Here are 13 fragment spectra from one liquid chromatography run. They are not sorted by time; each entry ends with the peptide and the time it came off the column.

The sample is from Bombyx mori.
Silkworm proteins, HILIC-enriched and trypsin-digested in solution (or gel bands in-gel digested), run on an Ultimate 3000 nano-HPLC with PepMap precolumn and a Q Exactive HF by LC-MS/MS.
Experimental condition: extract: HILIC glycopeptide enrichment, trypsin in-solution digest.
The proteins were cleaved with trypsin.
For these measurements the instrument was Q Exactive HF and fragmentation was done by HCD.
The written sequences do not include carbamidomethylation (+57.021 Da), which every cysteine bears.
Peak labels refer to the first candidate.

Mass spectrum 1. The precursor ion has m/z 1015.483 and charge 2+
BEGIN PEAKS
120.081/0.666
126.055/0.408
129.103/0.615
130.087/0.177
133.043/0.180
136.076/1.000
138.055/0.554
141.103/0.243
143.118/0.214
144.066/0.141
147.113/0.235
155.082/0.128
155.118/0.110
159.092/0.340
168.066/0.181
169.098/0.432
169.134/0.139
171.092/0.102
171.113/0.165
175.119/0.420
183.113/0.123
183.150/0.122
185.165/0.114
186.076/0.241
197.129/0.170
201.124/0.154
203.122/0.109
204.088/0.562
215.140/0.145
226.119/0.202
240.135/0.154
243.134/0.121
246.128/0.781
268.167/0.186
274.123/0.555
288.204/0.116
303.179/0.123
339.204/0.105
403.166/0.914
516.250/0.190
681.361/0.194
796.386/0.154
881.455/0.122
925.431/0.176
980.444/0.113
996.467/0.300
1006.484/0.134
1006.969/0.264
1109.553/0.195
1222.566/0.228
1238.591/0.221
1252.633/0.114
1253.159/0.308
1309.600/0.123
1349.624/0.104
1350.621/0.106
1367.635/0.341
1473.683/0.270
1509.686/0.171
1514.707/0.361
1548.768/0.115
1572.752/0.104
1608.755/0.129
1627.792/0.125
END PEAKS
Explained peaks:
147.11  y1 +K
681.36  y5
796.39  y6 +D
925.43  y7 +E
996.47  y8 +A
1109.55  y9 +L
1238.59  y10 +E
1367.64  y11 +E
1514.71  y12 +F
1627.79  y13 +L
274.12  b2 +CL
403.17  b3 +E
516.25  b4 +L
129.10  y1-18
130.09  y1-17
1349.62  y11-18
1350.62  y11-17
133.04  a1
246.13  a2
1006.97  parent-17^2
215.14  int. LE-28
243.13  int. LE
120.08  immonium F
136.08  immonium Y
Call: CLELFEELAEDKENYK
Confidence: 0.99
Eluted at 161.2 min

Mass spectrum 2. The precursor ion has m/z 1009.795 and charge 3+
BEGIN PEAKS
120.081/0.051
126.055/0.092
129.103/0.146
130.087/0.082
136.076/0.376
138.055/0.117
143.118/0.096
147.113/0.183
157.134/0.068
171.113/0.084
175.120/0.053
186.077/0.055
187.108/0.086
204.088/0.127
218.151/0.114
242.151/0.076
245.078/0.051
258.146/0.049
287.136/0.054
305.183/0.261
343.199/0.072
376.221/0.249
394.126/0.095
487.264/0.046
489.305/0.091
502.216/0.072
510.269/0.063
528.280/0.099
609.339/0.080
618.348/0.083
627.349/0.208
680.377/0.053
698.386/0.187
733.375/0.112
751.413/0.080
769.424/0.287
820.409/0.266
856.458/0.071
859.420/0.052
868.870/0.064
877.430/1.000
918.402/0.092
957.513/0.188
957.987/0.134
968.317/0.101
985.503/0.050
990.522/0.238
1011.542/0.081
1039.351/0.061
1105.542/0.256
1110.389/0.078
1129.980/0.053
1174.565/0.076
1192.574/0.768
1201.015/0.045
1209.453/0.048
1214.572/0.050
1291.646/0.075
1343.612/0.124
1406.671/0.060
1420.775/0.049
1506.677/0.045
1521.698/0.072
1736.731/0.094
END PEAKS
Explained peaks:
147.11  y1 +K
218.15  y2 +A
305.18  y3 +S
376.22  y4 +A
489.31  y5 +I
618.35  y6 +E
733.38  y7 +D
820.41  y8 +S
877.43  y9 +G
990.52  y10 +L
1105.54  y11 +D
1192.57  y12 +S
1291.65  y13 +V
1406.67  y14 +D
1521.70  y15 +D
1129.98  y21^2
1201.02  y23^2 +AA
171.11  b2 +GL
242.15  b3 +A
343.20  b4 +T
528.28  b6 +GQ
627.35  b7 +V
698.39  b8 +A
769.42  b9 +A
856.46  b10 +S
985.50  b11 +E
1214.57  b13 +ND
1343.61  b14 +E
1506.68  b15 +Y
1736.73  b17 +DD
129.10  y1-18
130.09  y1-17
859.42  y9-18
1174.57  y12-18
510.27  b6-18
609.34  b7-18
680.38  b8-18
751.41  b9-18
143.12  a2
187.11  int. VS
245.08  int. DE
258.15  int. LGS
287.14  int. TGQ
394.13  int. YDD
136.08  immonium Y
Call: GLATGQVAASENDEYDDVSDLGSDEIASAK
Confidence: 0.99
Eluted at 122.7 min

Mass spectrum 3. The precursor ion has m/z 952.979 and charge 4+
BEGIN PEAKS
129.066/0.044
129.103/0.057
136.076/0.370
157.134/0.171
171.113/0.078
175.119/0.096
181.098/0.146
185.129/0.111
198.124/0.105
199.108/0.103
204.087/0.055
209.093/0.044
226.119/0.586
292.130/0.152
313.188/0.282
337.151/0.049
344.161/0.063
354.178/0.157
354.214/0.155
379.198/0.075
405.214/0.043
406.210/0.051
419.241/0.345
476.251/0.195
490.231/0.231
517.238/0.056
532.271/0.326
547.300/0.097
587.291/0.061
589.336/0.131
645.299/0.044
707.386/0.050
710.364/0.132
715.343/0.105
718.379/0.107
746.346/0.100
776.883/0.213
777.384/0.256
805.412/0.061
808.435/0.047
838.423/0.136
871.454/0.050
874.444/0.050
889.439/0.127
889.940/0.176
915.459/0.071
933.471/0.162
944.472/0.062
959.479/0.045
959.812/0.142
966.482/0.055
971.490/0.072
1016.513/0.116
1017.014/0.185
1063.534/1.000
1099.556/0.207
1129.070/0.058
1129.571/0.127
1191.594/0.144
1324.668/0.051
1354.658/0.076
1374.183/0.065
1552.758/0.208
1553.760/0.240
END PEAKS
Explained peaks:
175.12  y1 +R
419.24  y3 +PF
547.30  y4 +Q
710.36  y5 +Y
838.42  y6 +Q
966.48  y7 +Q
1063.53  y8 +P
532.27  y8^2
1191.59  y9 +Q
1354.66  y10 +Y
1552.76  y12 +PT
776.88  y12^2
889.44  y14^2 +PQ
959.48  y23^3
185.13  b2 +AL
313.19  b3 +Q
476.25  b4 +Y
589.34  b5 +I
718.38  b6 +E
805.41  b7 +S
933.47  b8 +Q
1016.51  b17^2
1129.07  b19^2 +PQ
915.46  b8-18
157.13  a2
171.11  int. PT-28
181.10  int. PT-18
198.12  int. QP-28
199.11  int. PT
226.12  int. QP
292.13  int. QY
354.18  int. QPQ
354.21  int. PQK
405.21  int. LQY
490.23  int. TYQP
517.24  int. YQPQ
645.30  int. PQQYQ
707.39  int. PQKPQQ
715.34  int. PQPTYQ
746.35  int. PQQTYQ
136.08  immonium Y
777.38  y12^2+i
889.94  y14^2+i
959.81  y23^3+i
1017.01  b17^2+i
1129.57  b19^2+i
1553.76  y12+i
Call: ALQYIESQPQKPQQTYQPQPTYQPQQYQPFR
Confidence: 0.99
Eluted at 115.5 min

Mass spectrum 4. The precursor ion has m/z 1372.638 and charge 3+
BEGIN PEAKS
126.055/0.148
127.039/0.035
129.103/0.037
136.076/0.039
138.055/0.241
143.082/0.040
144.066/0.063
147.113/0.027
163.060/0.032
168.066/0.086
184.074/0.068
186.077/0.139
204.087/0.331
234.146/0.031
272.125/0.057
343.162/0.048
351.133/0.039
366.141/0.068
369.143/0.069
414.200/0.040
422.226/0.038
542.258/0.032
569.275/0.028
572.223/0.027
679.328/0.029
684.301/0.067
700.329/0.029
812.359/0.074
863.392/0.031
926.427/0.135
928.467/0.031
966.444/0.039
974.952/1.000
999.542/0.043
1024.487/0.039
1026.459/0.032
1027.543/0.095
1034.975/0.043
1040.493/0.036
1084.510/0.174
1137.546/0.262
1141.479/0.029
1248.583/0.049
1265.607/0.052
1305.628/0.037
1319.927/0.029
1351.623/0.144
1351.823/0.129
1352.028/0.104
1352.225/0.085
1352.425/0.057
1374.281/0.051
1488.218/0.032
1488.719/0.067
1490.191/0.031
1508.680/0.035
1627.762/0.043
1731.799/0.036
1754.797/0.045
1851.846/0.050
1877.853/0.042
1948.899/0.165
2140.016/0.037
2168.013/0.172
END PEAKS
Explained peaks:
147.11  y1 +K
234.15  y2 +S
422.23  y4 +ST
679.33  y6 +QE
1040.49  y9 +PTY
1137.55  y10 +P
569.28  y10^2
1265.61  y11 +Q
1754.80  y15
1851.85  y16 +P
926.43  y16^2
1948.90  y17 +P
974.95  y17^2
1024.49  y18^2 +V
1488.22  y26^2
143.08  b2 +AA
272.13  b3 +E
343.16  b4 +A
414.20  b5 +A
542.26  b6 +Q
700.33  b8 +SA
863.39  b9 +Y
1026.46  b10 +Y
1141.48  b11 +D
1508.68  b14 +PNR
1034.98  b19^2
2168.01  b20 +V
1084.51  b20^2
1490.19  b27^2
129.10  y1-18
1248.58  y11-17
966.44  y17-17^2
2140.02  a20
684.30  int. PPPYND
136.08  immonium Y
1488.72  y26^2+i
Call: AAEAAQSAYYDPNRPQTAYVPPPYNDQPPTYQESTSK
Confidence: 0.99
Eluted at 101.2 min

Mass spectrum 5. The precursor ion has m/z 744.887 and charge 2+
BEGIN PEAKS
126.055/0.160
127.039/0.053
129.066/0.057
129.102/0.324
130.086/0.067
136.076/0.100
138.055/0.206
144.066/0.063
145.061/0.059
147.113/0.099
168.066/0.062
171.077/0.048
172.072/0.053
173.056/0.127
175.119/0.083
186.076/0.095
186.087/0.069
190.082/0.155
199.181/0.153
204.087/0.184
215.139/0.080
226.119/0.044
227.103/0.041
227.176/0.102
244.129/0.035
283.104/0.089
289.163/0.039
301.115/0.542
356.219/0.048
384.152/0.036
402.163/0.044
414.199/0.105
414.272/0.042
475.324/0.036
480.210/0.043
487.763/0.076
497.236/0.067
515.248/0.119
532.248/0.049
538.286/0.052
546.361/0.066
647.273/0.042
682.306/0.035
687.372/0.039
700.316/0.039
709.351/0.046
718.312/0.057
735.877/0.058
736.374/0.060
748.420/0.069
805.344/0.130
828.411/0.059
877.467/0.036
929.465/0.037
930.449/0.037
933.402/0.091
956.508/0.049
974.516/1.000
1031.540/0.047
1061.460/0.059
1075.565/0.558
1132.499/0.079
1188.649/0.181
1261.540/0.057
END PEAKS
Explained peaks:
147.11  y1 +K
475.32  y4 +SLK
546.36  y5 +A
748.42  y7 +SD
877.47  y8 +E
974.52  y9 +P
487.76  y9^2
1075.57  y10 +T
538.29  y10^2
1188.65  y11 +I
687.37  y13^2 +GQ
173.06  b2 +DG
301.12  b3 +Q
414.20  b4 +I
515.25  b5 +T
129.10  y1-18
130.09  y1-17
956.51  y9-18
283.10  b3-18
497.24  b5-18
145.06  a2
735.88  parent-18^2
736.37  parent-17^2
186.09  int. GQ
215.14  int. IT
227.10  int. PE
Call: DGQITPESDASLKK
Confidence: 0.99
Eluted at 50.2 min

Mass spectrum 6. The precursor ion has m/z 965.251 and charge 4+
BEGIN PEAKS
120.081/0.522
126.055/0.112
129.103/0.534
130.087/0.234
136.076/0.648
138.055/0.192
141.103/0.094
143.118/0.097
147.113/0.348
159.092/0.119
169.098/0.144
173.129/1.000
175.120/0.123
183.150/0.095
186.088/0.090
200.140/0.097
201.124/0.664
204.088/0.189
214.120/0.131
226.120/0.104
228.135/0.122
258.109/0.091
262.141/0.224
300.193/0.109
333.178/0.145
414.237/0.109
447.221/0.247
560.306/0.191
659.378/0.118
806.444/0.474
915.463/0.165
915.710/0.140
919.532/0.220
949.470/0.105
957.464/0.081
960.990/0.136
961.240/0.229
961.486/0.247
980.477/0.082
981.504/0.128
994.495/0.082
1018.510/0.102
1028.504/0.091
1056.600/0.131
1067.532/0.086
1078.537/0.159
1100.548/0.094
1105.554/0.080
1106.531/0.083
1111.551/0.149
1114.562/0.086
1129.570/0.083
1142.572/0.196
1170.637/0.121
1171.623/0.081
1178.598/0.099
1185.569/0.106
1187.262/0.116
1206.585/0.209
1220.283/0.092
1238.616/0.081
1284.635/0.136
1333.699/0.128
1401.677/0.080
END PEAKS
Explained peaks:
147.11  y1 +K
262.14  y2 +D
333.18  y3 +A
447.22  y4 +N
560.31  y5 +I
659.38  y6 +V
806.44  y7 +F
919.53  y8 +I
1170.64  y10 +NH
1333.70  y11 +Y
1142.57  y20^2
201.12  b2 +TV
300.19  b3 +V
414.24  b4 +N
1129.57  b10
949.47  b17^2
1028.50  b19^2 +TG
1206.59  b22^2 +VQE
1401.68  b25^2 +IYN
980.48  b26^3 +H
129.10  y1-18
130.09  y1-17
1105.55  y19-17^2
1111.55  b10-18
173.13  a2
960.99  parent-17^4
186.09  int. NA
200.14  int. NL-28
214.12  int. VN
228.14  int. NL
258.11  int. QE
120.08  immonium F
136.08  immonium Y
961.24  parent-17^4+i
961.49  parent-17^4+2i
Call: TVVNLTNHSYFNLAGHETGVQEIYNHIFVINADK
Confidence: 0.99
Eluted at 180.8 min

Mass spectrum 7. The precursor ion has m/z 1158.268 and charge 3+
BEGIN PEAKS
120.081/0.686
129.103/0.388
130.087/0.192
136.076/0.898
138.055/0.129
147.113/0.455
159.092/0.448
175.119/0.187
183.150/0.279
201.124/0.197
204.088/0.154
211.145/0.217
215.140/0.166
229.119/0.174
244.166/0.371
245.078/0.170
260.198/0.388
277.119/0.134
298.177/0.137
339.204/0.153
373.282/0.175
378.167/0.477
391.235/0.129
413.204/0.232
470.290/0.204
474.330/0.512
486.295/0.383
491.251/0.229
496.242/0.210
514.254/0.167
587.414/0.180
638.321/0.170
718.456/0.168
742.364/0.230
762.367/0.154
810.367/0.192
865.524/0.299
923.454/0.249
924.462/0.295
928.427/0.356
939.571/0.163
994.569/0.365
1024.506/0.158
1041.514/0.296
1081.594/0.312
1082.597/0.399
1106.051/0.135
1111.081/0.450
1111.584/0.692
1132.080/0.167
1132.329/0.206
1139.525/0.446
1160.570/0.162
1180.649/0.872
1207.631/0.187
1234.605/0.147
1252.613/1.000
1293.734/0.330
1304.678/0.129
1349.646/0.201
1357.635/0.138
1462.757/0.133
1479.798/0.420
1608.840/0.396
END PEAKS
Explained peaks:
147.11  y1 +K
260.20  y2 +L
373.28  y3 +I
474.33  y4 +T
587.41  y5 +I
718.46  y6 +M
865.52  y7 +F
994.57  y8 +E
1180.65  y9 +W
1293.73  y10 +I
1479.80  y12 +GE
1608.84  y13 +E
1111.08  y19^2
378.17  b3 +VDY
491.25  b4 +I
638.32  b5 +F
810.37  b7 +GD
923.45  b8 +L
1024.51  b9 +T
1139.53  b10 +D
1252.61  b11 +I
1462.76  b13 +PI
129.10  y1-18
130.09  y1-17
1234.61  b11-18
183.15  int. IP-28
201.12  int. IS
211.15  int. IP
215.14  int. LT
229.12  int. DL
277.12  int. EF
298.18  int. PIS
413.20  int. PISD
514.25  int. PISDT
120.08  immonium F
136.08  immonium Y
159.09  immonium W
1111.58  y19^2+i
Call: VDYIFGDLTDIPISDTVEGEIWEFMITILK
Confidence: 0.99
Eluted at 221.4 min

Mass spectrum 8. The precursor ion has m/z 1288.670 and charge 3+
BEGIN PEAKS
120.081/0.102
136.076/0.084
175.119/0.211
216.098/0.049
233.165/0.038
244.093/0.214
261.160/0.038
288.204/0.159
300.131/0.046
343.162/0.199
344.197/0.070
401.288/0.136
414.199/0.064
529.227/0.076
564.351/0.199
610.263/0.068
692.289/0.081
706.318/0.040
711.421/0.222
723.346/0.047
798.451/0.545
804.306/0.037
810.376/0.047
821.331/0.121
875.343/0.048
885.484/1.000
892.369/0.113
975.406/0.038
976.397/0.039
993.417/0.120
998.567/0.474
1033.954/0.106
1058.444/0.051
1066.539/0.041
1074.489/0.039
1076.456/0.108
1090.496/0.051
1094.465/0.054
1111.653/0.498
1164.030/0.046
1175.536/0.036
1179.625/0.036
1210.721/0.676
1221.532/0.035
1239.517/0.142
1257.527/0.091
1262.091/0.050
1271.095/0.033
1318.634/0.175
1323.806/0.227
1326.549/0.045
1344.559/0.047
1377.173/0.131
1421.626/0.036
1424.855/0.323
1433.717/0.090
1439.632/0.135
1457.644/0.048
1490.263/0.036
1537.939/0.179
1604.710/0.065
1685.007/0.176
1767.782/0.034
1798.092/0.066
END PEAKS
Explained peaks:
175.12  y1 +R
288.20  y2 +L
401.29  y3 +I
564.35  y4 +Y
711.42  y5 +F
798.45  y6 +S
885.48  y7 +S
998.57  y8 +L
1111.65  y9 +I
1210.72  y10 +V
1323.81  y11 +I
1424.86  y12 +T
1537.94  y13 +L
1685.01  y14 +F
1798.09  y15 +L
244.09  b2 +NE
343.16  b3 +V
414.20  b4 +A
529.23  b5 +D
692.29  b6 +Y
821.33  b7 +E
892.37  b8 +A
993.42  b9 +T
1094.47  b10 +T
1257.53  b11 +Y
1344.56  b12 +S
1457.64  b13 +I
1604.71  b14 +F
1767.78  b15 +Y
804.31  b7-17
875.34  b8-17
975.41  b9-18
976.40  b9-17
1076.46  b10-18
1239.52  b11-18
1326.55  b12-18
1439.63  b13-18
216.10  a2
233.17  int. IF-28
261.16  int. IF
300.13  int. NNA
120.08  immonium F
136.08  immonium Y
Call: NEVADYEATTYSIFYNNALFLTIVILSSFYILR
Confidence: 0.99
Eluted at 222.5 min

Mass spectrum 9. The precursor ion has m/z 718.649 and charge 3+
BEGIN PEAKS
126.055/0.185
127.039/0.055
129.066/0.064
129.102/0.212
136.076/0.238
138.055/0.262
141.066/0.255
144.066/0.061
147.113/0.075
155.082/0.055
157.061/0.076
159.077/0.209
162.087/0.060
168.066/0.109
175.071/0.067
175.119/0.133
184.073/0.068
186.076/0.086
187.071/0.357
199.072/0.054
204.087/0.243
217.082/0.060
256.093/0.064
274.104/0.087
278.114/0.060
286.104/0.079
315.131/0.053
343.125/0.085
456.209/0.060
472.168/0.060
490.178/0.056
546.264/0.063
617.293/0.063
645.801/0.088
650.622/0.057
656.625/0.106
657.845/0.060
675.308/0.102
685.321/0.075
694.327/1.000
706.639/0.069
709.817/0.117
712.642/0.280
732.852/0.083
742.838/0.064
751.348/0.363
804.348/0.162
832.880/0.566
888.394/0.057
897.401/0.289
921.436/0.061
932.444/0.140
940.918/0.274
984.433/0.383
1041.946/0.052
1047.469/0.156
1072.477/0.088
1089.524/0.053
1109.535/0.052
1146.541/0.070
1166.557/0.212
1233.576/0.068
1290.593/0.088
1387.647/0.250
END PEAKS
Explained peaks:
175.12  y1 +R
546.26  y4 +EQN
675.31  y5 +E
804.35  y6 +E
932.44  y7 +K
1047.47  y8 +D
1146.54  y9 +V
1233.58  y10 +S
617.29  y10^2
1290.59  y11 +G
645.80  y11^2
1387.65  y12 +P
694.33  y12^2
751.35  y13^2 +N
832.88  y14^2 +Y
897.40  y15^2 +E
940.92  y16^2 +S
984.43  y17^2 +S
656.63  y17^3
1041.95  y18^2 +D
187.07  b2 +AD
274.10  b3 +S
490.18  b5 +SE
685.32  y12-18^2
742.84  y13-17^2
888.39  y15-18^2
256.09  b3-18
343.13  b4-18
472.17  b5-18
159.08  a2
712.64  parent-18^3
155.08  int. PG
157.06  int. SS-18
175.07  int. SS
199.07  int. SE-18
217.08  int. SE
278.11  int. YN
456.21  int. PGSVD
136.08  immonium Y
Call: ADSSEYNPGSVDKEEEQNR
Confidence: 0.99
Eluted at 50.6 min

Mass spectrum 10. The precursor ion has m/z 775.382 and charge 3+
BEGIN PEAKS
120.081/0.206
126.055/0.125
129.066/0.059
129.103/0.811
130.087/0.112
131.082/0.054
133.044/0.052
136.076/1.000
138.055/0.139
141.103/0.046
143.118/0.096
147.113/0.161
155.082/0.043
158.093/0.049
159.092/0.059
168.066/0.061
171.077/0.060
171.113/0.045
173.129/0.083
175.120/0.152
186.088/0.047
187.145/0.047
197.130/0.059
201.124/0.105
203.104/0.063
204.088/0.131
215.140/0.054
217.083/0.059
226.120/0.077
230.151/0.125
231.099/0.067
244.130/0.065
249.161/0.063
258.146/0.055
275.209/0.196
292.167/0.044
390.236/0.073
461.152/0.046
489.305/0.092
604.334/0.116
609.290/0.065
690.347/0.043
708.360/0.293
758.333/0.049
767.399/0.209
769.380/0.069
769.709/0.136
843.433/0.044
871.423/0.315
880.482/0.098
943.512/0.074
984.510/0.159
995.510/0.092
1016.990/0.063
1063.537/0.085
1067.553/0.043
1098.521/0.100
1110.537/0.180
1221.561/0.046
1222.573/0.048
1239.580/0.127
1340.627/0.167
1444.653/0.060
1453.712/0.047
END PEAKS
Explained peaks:
147.11  y1 +K
275.21  y2 +K
390.24  y3 +D
489.31  y4 +V
604.33  y5 +D
767.40  y6 +Y
880.48  y7 +L
995.51  y8 +D
1110.54  y9 +D
1239.58  y10 +E
1340.63  y11 +T
1453.71  y12 +L
1016.99  y17^2
1098.52  y18^2 +Y
292.17  b2 +KY
609.29  b5 +TSE
708.36  b6 +V
871.42  b7 +Y
984.51  b8 +L
1444.65  b12
129.10  y1-18
130.09  y1-17
1221.56  y10-18
690.35  b6-18
1067.55  b9-18
843.43  a7
769.38  parent-18^3
769.71  parent-17^3
187.15  int. LT-28
197.13  int. LT-18
203.10  int. TE-28
215.14  int. LT
217.08  int. SE
231.10  int. TE
244.13  int. DK
461.15  int. TEDD
136.08  immonium Y
1222.57  y10-18+i
Call: KYTSEVYLTEDDLYDVDKK
Confidence: 0.99
Eluted at 115.3 min

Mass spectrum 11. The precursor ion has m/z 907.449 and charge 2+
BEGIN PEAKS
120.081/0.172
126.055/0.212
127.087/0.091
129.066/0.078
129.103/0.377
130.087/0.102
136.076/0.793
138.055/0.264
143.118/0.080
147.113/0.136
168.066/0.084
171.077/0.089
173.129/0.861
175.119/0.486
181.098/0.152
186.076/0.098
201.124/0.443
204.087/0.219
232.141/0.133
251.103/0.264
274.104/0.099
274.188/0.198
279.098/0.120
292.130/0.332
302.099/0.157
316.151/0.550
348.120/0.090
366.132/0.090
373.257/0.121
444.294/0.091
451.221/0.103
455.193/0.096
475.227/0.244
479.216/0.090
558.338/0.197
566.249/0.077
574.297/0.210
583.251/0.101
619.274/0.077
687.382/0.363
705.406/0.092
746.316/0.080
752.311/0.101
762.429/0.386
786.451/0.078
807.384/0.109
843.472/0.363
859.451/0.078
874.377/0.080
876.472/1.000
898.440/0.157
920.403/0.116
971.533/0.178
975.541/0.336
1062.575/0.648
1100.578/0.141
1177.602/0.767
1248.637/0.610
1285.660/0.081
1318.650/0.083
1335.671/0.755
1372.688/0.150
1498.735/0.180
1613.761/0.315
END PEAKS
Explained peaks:
175.12  y1 +R
274.19  y2 +V
373.26  y3 +V
444.29  y4 +A
558.34  y5 +N
705.41  y6 +F
762.43  y7 +G
876.47  y8 +N
975.54  y9 +V
1062.58  y10 +S
1177.60  y11 +D
1248.64  y12 +A
1335.67  y13 +S
1498.74  y14 +Y
1613.76  y15 +D
807.38  y15^2
201.12  b2 +TV
316.15  b3 +D
479.22  b4 +Y
566.25  b5 +S
752.31  b7 +AD
859.45  y8-17
1318.65  y13-17
619.27  b6-18
920.40  b9-18
173.13  a2
451.22  a4
898.44  parent-18^2
251.10  int. YS
274.10  int. SAD
279.10  int. DY
348.12  int. DYS-18
366.13  int. DYS
120.08  immonium F
136.08  immonium Y
Call: TVDYSADSVNGFNAVVR
Confidence: 0.99
Eluted at 116.4 min

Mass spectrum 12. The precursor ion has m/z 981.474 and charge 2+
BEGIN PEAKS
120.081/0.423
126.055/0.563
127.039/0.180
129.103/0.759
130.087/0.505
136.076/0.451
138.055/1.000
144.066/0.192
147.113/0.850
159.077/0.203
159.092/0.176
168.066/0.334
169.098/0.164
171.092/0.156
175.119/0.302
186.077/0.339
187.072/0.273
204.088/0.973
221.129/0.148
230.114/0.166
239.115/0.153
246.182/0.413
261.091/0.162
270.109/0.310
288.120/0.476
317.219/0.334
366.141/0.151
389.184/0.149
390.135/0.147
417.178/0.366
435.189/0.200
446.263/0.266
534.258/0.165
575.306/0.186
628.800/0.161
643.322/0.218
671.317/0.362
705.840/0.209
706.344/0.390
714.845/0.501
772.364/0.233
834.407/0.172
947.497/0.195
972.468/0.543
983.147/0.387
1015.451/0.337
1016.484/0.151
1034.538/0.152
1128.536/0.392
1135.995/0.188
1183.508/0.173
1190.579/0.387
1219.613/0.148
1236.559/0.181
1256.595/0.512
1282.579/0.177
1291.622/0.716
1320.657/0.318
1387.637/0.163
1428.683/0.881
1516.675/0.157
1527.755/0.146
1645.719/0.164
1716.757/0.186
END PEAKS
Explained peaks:
147.11  y1 +K
246.18  y2 +V
317.22  y3 +A
446.26  y4 +E
575.31  y5 +E
706.34  y6 +M
834.41  y7 +Q
947.50  y8 +L
1190.58  y10 +NE
1291.62  y11 +T
1428.68  y12 +H
714.85  y12^2
1527.76  y13 +V
187.07  b2 +GE
288.12  b3 +T
435.19  b4 +F
534.26  b5 +V
671.32  b6 +H
772.36  b7 +T
1015.45  b9 +NE
1128.54  b10 +L
1256.60  b11 +Q
628.80  b11^2
1387.64  b12 +M
1516.68  b13 +E
1645.72  b14 +E
1716.76  b15 +A
129.10  y1-18
130.09  y1-17
705.84  y12-18^2
270.11  b3-18
417.18  b4-18
159.08  a2
643.32  a6
972.47  parent-18^2
239.12  int. HT
261.09  int. ME
390.14  int. MEE
120.08  immonium F
Call: GETFVHTNELQMEEAVK
Confidence: 0.99
Eluted at 108.0 min

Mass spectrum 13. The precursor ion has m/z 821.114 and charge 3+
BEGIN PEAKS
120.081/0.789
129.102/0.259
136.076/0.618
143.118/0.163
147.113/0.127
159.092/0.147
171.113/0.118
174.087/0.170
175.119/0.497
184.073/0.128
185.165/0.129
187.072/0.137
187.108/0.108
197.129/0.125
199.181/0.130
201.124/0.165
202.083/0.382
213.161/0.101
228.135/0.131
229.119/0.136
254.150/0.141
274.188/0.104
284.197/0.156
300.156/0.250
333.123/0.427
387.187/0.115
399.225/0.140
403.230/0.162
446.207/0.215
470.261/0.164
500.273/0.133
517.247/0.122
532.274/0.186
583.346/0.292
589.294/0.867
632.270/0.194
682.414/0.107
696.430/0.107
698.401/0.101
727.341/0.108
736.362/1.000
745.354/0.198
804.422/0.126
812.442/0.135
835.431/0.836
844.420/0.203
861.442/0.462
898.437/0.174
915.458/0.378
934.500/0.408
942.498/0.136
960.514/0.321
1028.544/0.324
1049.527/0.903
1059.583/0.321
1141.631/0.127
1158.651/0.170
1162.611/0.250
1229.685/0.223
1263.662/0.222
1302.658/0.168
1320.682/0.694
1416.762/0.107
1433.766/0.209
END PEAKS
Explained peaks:
175.12  y1 +R
403.23  y3 +ID
532.27  y4 +E
589.29  y5 +G
736.36  y6 +F
835.43  y7 +V
934.50  y8 +V
1049.53  y9 +D
1162.61  y10 +L
1263.66  y11 +T
1320.68  y12 +G
1433.77  y13 +I
202.08  b2 +NS
333.12  b3 +M
446.21  b4 +L
517.25  b5 +A
632.27  b6 +D
745.35  b7 +I
844.42  b8 +V
915.46  b9 +A
1028.54  b10 +I
1141.63  b11 +I
184.07  b2-18
727.34  b7-18
898.44  b9-17
174.09  a2
143.12  int. VA-28
171.11  int. VA
185.17  int. IV-28
187.07  int. AD
201.12  int. DI-28
213.16  int. IV
229.12  int. DI
284.20  int. IVA
300.16  int. LAD
387.19  int. GTLD
399.23  int. ADIV
120.08  immonium F
Call: NSMLADIVAIIGTLDVVFGEIDR
Confidence: 0.99
Eluted at 222.9 min